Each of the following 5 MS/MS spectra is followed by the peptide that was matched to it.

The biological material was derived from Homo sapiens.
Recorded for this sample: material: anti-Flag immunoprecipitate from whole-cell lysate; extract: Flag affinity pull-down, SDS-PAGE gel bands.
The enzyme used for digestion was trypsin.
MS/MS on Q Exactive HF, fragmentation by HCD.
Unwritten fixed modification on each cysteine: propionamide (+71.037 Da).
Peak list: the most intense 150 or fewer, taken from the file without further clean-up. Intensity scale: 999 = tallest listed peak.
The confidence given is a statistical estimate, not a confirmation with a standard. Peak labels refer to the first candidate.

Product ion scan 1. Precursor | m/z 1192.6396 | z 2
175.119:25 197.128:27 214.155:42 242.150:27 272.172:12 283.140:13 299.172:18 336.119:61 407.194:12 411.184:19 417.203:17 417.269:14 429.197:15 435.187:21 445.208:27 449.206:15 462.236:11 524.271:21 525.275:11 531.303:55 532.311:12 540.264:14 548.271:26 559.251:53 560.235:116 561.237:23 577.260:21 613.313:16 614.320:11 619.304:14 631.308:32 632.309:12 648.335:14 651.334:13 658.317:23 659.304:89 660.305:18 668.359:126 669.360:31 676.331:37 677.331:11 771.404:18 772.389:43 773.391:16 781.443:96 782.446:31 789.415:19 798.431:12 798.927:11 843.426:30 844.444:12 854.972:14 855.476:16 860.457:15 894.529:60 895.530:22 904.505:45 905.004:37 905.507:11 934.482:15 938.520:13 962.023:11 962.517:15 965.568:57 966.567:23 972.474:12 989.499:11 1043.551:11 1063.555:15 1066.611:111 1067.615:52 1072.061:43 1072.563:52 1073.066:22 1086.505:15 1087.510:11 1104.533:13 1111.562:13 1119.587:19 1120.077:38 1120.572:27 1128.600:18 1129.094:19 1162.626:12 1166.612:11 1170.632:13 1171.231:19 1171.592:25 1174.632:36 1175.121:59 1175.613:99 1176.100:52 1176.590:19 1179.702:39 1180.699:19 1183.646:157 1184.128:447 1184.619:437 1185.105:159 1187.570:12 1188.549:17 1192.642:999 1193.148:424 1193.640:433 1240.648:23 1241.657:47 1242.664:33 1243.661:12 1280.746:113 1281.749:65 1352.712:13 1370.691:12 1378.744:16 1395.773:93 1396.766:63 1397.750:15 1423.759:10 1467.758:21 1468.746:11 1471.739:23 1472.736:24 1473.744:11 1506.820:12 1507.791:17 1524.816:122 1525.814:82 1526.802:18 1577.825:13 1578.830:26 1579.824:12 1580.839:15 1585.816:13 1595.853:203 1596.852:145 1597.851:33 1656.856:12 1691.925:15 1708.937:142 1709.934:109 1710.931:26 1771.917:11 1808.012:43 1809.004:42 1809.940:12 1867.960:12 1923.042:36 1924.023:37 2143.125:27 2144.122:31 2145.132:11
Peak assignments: y4+ at 531.303; y5+ at 668.359; y6+ at 781.443; y7+ at 894.529; y8+ at 965.568; y9+ at 1066.611; y10+ at 1179.702; y11+ at 1280.746; y12+ at 1395.773; y13+ at 1524.816; y14+ at 1595.853; y14++ at 798.431; y15+ at 1708.937; y15++ at 854.972; y16+ at 1808.012; y16++ at 904.505; y17+ at 1923.042; y17++ at 962.023; y18++ at 1043.551; y19+ at 2143.125; y19++ at 1072.061; y20++ at 1128.600; b2+ at 242.150; b3+ at 299.172; b4+ at 462.236; b5+ at 577.260; b6+ at 676.331; b7+ at 789.415; b8+ at 860.457; b9+ at 989.499; b10+ at 1104.533; b20++ at 1119.587; y5-NH3+ at 651.334; y12-NH3+ at 1378.744; y13-H2O+ at 1506.820; y13-NH3+ at 1507.791; y14-H2O+ at 1577.825; y14-NH3+ at 1578.830; y15-NH3+ at 1691.925; y19-NH3++ at 1063.555; y20-NH3++ at 1120.077; b4-NH3+ at 445.208; b5-H2O+ at 559.251; b5-NH3+ at 560.235; b6-H2O+ at 658.317; b6-NH3+ at 659.304; b7-H2O+ at 771.404; b7-NH3+ at 772.389; b8-NH3+ at 843.426; b9-NH3+ at 972.474; b10-H2O+ at 1086.505; b11-H2O+ at 1187.570; b11-NH3+ at 1188.549; b14-H2O+ at 1472.736; b15-H2O+ at 1585.816; a2+ at 214.155; a6+ at 648.335; precursor-NH3++ at 1184.128; precursor++ at 1192.642; internal GYD at 336.119; internal LAED at 429.197; internal GYDV at 435.187; internal IGYD at 449.206; y4+ isotope at 532.311; b5-NH3+ isotope at 561.237; b6-NH3+ isotope at 660.305; y5+ isotope at 669.360; b6+ isotope at 677.331; b7-NH3+ isotope at 773.391; y6+ isotope at 782.446; y14++ isotope at 798.927; y15++ isotope at 855.476; y7+ isotope at 895.530; y16++ isotope at 905.004; y16++ 2nd isotope at 905.507; y17++ isotope at 962.517; y8+ isotope at 966.567; y9+ isotope at 1067.615; y19++ isotope at 1072.563; y19++ 2nd isotope at 1073.066; b10-H2O+ isotope at 1087.510; y20-NH3++ isotope at 1120.572; y20++ isotope at 1129.094; y10+ isotope at 1180.699; precursor++ isotope at 1193.148; precursor++ 2nd isotope at 1193.640; y11+ isotope at 1281.749; y12+ isotope at 1396.766; b14-H2O+ isotope at 1473.744; y13+ isotope at 1525.814; y14-NH3+ isotope at 1579.824; y14-NH3+ 2nd isotope at 1580.839; y14+ isotope at 1596.852; y14+ 2nd isotope at 1597.851; y15+ isotope at 1709.934; y15+ 2nd isotope at 1710.931; y16+ isotope at 1809.004; y19+ isotope at 2144.122; y19+ 2nd isotope at 2145.132
Call: QIGYDVLAEDTITALLHNNRK
Estimated confidence: secure, 99%

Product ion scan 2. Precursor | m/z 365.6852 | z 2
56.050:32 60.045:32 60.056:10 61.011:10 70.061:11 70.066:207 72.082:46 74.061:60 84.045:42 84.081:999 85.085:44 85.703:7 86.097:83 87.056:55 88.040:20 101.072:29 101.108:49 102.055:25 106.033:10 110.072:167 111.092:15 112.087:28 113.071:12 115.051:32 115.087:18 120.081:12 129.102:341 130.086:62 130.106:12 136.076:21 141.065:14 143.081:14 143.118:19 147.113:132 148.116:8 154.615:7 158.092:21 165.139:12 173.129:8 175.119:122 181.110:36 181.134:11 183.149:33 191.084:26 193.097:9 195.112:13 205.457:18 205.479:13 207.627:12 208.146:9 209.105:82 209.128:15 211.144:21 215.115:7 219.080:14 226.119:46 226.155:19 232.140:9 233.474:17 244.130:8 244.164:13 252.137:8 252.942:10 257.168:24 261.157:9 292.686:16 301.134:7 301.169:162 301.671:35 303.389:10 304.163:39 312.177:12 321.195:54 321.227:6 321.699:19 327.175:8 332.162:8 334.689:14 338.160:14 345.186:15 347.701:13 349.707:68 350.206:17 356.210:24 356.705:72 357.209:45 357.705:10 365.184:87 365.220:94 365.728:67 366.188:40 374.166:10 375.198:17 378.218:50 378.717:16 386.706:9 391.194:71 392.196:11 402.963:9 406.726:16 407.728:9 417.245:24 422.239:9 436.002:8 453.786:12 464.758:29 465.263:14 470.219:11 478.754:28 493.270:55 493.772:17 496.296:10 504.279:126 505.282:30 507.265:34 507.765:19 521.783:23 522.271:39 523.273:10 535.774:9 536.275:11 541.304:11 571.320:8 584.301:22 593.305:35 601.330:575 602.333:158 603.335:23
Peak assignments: y1+ at 147.113; y2+ at 261.157; y4+ at 375.198; y5+ at 522.271; y6+ at 593.305; b2+ at 209.105; b5+ at 470.219; y1-H2O+ at 129.102; y1-NH3+ at 130.086; y2-NH3+ at 244.130; b3-H2O+ at 338.160; a2+ at 181.110; imm. K-NH3 at 84.081; imm. N at 87.056; imm. K at 101.108; imm. H at 110.072; imm. F at 120.081; imm. K-NH3 isotope at 85.085; y1-H2O+ isotope at 130.106; y1+ isotope at 148.116; y5+ isotope at 523.273
Call: HAFGGNK
Estimated confidence: probable, 90%

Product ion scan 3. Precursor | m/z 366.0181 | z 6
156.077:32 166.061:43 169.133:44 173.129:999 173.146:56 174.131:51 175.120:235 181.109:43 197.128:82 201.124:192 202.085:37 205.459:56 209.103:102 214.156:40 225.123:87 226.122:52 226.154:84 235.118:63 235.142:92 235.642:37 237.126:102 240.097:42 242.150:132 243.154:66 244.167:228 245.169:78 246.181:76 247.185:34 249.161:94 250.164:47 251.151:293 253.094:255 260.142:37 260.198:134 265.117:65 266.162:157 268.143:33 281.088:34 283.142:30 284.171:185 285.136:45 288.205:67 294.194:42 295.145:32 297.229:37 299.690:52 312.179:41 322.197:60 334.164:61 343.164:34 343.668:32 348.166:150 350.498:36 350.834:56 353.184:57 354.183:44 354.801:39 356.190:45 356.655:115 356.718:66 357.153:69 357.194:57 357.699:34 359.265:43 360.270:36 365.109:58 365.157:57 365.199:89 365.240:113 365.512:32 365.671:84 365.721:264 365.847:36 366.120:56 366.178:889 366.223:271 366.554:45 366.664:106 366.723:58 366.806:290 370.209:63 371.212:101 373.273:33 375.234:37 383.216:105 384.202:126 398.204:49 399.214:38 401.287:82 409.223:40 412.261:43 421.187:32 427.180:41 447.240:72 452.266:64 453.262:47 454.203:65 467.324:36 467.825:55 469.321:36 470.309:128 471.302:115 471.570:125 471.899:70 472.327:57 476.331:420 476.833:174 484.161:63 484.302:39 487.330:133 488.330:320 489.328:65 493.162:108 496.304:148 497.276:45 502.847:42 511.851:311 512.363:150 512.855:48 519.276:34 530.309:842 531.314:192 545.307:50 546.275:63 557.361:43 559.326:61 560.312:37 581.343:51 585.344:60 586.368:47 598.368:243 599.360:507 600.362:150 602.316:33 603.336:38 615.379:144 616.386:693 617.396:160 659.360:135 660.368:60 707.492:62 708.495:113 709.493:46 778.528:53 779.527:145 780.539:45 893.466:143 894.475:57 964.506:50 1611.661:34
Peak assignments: y1+ at 175.120; y2+ at 312.179; y3+ at 383.216; y4+ at 496.304; y5+ at 659.360; y7+ at 893.466; y7++ at 447.240; y8+ at 964.506; b4+ at 398.204; b5+ at 497.276; b3-H2O+ at 283.142; a4+ at 370.209; y5+ isotope at 660.368; y7+ isotope at 894.475
Call: GDKPVTYEEAHAPHYIAHR
Estimated confidence: probable, 90%

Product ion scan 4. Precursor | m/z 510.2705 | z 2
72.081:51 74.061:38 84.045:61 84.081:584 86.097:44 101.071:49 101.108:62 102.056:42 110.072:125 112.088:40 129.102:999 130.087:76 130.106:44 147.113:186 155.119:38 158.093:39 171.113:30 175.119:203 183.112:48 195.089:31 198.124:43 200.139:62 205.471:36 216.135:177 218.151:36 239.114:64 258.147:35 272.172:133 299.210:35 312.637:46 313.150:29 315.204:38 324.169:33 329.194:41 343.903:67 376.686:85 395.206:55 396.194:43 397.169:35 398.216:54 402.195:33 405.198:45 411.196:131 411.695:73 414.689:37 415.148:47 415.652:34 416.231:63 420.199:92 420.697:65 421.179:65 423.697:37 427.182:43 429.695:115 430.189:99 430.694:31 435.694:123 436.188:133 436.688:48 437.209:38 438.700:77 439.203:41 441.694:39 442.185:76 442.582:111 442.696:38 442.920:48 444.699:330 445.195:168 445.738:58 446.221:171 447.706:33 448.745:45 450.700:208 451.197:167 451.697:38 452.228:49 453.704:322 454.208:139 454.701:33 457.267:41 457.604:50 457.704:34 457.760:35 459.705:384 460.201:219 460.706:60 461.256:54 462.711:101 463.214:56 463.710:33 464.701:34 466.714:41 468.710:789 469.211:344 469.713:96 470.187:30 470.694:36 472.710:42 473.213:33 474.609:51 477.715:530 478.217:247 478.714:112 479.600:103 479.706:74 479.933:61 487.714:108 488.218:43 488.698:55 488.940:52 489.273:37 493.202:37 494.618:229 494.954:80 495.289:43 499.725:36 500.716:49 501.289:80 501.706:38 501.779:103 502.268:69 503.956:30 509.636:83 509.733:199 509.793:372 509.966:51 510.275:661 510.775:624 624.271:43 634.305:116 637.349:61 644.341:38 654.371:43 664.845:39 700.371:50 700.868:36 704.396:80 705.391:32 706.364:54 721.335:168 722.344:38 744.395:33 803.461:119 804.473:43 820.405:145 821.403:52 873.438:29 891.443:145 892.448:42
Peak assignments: y1+ at 147.113; y6+ at 634.305; y7+ at 721.335; y8+ at 820.405; y9+ at 891.443; y9++ at 446.221; b2+ at 200.139; b3+ at 299.210; b8+ at 744.395; b9+ at 873.438; y1-H2O+ at 129.102; y1-NH3+ at 130.087; y2-H2O+ at 258.147; y8-NH3++ at 402.195; b2-NH3+ at 183.112; a1+ at 101.108; precursor++ at 510.275; imm. V at 72.081; imm. E-H2O at 84.045; imm. K-NH3 at 84.081; imm. E at 102.056; y1-H2O+ isotope at 130.106; precursor++ isotope at 510.775; y7+ isotope at 722.344; y8+ isotope at 821.403; y9+ isotope at 892.448
Call: KAVSPSSSEK
Estimated confidence: probable, 90%

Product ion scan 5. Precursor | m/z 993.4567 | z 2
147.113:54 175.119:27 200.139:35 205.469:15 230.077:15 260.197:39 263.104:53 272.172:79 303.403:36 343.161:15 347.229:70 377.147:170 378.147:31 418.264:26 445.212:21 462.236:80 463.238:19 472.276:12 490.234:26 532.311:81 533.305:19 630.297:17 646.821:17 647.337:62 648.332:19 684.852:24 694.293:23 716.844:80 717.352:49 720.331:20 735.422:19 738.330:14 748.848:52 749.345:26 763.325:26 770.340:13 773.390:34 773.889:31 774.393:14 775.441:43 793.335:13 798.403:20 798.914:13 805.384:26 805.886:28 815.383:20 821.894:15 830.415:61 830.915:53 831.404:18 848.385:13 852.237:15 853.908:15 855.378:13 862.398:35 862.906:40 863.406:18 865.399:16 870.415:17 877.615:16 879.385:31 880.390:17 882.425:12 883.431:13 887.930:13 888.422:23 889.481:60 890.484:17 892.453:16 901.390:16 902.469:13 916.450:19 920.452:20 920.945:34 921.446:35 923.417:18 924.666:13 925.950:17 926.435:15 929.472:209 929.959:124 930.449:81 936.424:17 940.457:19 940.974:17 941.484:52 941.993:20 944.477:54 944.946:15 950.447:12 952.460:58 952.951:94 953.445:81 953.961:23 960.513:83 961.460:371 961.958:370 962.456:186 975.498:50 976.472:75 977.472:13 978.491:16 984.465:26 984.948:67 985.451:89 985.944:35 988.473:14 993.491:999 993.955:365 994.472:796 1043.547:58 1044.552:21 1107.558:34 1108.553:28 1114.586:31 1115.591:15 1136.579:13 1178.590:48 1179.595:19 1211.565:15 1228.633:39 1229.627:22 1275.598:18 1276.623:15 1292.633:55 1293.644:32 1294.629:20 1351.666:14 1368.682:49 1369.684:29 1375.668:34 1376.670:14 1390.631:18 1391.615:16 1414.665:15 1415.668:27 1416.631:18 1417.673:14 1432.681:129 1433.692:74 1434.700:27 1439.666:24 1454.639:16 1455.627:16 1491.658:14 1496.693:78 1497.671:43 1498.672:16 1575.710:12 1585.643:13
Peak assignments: y1+ at 147.113; y2+ at 260.197; y3+ at 347.229; y4+ at 418.264; y5+ at 532.311; y6+ at 647.337; y7+ at 775.441; y8+ at 889.481; y9+ at 960.513; y10+ at 1107.558; y11+ at 1178.590; y12+ at 1292.633; y12++ at 646.821; y13+ at 1439.666; y13++ at 720.331; y14+ at 1496.693; y14++ at 748.848; y15++ at 805.384; y16++ at 862.398; b2+ at 263.104; b3+ at 377.147; b4+ at 490.234; b6+ at 694.293; b8+ at 879.385; y10-CH4SO+ at 1043.547; y11-CH4SO+ at 1114.586; y12-CH4SO+ at 1228.633; y12-NH3+ at 1275.598; y13-CH4SO+ at 1375.668; y14-CH4SO+ at 1432.681; y14-CH4SO++ at 716.844; y15-CH4SO++ at 773.390; y16-CH4SO++ at 830.415; y16-NH3++ at 853.908; a4+ at 462.236; precursor-CH4SO++ at 961.460; precursor-H2O++ at 984.465; precursor-NH3++ at 984.948; internal DNI at 343.161; b3+ isotope at 378.147; a4+ isotope at 463.238; y14-CH4SO++ isotope at 717.352; y14++ isotope at 749.345; y15-CH4SO++ isotope at 773.889; y15-CH4SO++ 2nd isotope at 774.393; y15++ isotope at 805.886; y16-CH4SO++ isotope at 830.915; y16++ isotope at 862.906; y16++ 2nd isotope at 863.406; b8+ isotope at 880.390; y8+ isotope at 890.484; precursor-CH4SO++ isotope at 961.958; precursor-CH4SO++ 2nd isotope at 962.456; precursor-NH3++ isotope at 985.451; precursor-NH3++ 2nd isotope at 985.944; y10-CH4SO+ isotope at 1044.552; y10+ isotope at 1108.553; y11-CH4SO+ isotope at 1115.591; y11+ isotope at 1179.595; y12-CH4SO+ isotope at 1229.627; y12+ isotope at 1293.644; y13-CH4SO+ isotope at 1376.670; y14-CH4SO+ isotope at 1433.692; y14-CH4SO+ 2nd isotope at 1434.700
Call: FDNIGM(ox)NAM(ox)ANKDNASLK
Estimated confidence: secure, 99%